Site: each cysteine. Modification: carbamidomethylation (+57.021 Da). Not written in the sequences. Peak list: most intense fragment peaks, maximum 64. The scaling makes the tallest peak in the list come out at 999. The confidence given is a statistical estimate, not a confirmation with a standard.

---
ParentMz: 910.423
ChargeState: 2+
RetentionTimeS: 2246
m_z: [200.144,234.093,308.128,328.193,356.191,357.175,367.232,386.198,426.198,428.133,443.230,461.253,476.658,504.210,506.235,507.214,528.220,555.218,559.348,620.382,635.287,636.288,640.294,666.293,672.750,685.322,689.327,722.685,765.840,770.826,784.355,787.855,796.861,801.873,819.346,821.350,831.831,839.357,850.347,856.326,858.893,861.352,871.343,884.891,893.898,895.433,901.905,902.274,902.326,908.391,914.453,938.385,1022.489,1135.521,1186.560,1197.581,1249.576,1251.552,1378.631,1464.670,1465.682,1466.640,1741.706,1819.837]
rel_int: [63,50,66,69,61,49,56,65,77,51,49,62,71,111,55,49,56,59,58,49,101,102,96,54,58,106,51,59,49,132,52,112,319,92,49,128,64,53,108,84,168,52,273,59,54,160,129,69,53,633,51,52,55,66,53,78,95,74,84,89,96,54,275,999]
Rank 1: NIQSQNNISWEEETK
Reliability: secure, 99%
Lower-ranked matches: none
Theoretical neutral mass: 1818.8384 Da | Share of listed intensity explained: 47% | Bond coverage: 7 of 14 | Taxon: Bos taurus | Neutral mass: 1818.831 Da
Fragment annotation:
ion	m/z
a3	328.193
b3	356.191
b4-NH3	426.198
b4	443.230
y5	635.287
b6	685.322
y11^2	689.327
y13-H2O^2	787.855
y13^2	796.861
b8-NH3	895.433
p-NH3^2	901.905
y7	908.391
y9	1135.521
y10	1249.576
y12	1464.670
y12+i	1465.682
p	1819.837

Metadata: The sample was taken from Bos taurus. The study compares the proteome of bovine embryos developed in vivo (recovered from superovulated, inseminated donors) with embryos produced in vitro, to assess the maternal contribution to early development. Pools of 4 grade-1 embryos at five stages (4-6 cell, 8-12 cell, morula, compact morula, blastocyst) were analysed by label-free quantitative nanoLC-MS/MS, with 3-4 pools per origin and stage. Experimental condition: material: pool of 4 embryos; time: 4-6 cell stage. Digestion enzyme: trypsin. Instrument used: timsTOF.